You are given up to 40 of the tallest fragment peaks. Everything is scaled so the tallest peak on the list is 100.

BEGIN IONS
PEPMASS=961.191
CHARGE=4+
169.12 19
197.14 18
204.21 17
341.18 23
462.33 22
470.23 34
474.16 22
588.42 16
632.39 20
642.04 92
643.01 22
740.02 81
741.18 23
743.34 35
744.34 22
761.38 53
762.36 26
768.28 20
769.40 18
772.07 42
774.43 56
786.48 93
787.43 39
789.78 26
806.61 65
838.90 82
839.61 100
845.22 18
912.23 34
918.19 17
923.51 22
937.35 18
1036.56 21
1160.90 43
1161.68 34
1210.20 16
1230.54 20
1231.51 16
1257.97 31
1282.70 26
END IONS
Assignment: none found

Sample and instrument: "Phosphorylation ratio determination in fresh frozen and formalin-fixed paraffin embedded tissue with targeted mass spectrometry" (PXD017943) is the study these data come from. The sample was sourced from Homo sapiens. Sample conditions: material: fresh frozen brain tissue; clinical group: normal brain. Measurements were performed with Orbitrap Fusion Lumos as the instrument. The fragment scans are low resolution (about ±0.5 m/z).